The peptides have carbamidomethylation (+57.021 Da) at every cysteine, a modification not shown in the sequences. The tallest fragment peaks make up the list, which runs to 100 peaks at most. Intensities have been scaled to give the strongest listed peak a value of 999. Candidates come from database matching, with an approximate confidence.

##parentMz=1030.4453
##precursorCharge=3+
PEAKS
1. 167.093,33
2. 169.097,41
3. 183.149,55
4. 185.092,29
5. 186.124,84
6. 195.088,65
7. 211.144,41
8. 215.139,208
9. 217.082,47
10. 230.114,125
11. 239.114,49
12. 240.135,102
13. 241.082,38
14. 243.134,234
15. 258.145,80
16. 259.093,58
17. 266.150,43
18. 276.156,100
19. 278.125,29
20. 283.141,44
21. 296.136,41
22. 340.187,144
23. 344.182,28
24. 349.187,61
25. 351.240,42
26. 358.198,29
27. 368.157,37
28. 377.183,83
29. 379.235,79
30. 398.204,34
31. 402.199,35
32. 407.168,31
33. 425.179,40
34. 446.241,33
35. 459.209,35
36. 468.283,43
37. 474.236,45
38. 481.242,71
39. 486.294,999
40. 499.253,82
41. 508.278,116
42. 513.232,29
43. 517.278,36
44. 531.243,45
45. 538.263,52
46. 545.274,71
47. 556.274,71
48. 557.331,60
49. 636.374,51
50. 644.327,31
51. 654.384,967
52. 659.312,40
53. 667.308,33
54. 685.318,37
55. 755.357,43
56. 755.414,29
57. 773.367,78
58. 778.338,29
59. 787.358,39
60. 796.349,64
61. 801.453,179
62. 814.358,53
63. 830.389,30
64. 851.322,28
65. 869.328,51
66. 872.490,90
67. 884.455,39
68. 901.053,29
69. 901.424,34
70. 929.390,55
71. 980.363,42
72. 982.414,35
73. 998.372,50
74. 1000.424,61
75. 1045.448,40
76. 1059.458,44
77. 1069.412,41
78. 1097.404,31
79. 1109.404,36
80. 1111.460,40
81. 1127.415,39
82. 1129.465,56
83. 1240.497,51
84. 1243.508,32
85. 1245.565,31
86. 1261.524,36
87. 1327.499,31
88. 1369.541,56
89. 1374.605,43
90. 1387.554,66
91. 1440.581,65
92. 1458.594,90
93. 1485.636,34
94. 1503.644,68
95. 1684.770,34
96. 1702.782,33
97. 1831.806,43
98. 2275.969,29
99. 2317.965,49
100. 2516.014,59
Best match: LETN(+0.98)GKEGAGASEEEKAEEEADEEGHTEL
How sure: 98%
Elemental formula: C124H193N33O59
Intensity explained: 31%
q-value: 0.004
Species: Caenorhabditis elegans
Neutral mass: 3088.314 Da
Marked peaks:
a2 215.139
b2 243.134
GHT-18 internal 278.125
GHT internal 296.136
b3 344.182
HTE internal 368.157
TN(+0.98)GK internal 402.199
EGHT internal 425.179
b4 459.209
y4-18 481.242
y4 499.253
y5-18 538.263
y5 556.274
b6 644.327
y6-18 667.308
y6 685.318
b7-18 755.357
b7 773.367
y7-18 796.349
y7 814.358
b8 830.389
b9 901.424
y8 929.390
y9-18 982.414
y9 1000.424
b20^2 1045.448
y10-18 1111.460
y10 1129.465
y11-18 1240.497
b13 1245.565
y12-18 1369.541
b14 1374.605
y12 1387.554
y13-18 1440.581
y13 1458.594
b15-18 1485.636
b15 1503.644
b17-18 1684.770
b17 1702.782
b18 1831.806
b22 2275.969

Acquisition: The material is from Caenorhabditis elegans. Experimental condition: strain: syp-4::ha(ie29); gfp::cosa-1(meIs8); genotype: HA-tagged SYP-4, GFP-tagged COSA-1; material: meiotic nuclei from germline; time: young adult (48 hours after L1); medium: peptone-enriched nematode growth medium with E. coli OP50; treatment: bait: anti-HA antibody (SYP-4::HA); extract: anti-HA immunoprecipitation, in-gel digestion. The proteins were cleaved with chymotrypsin.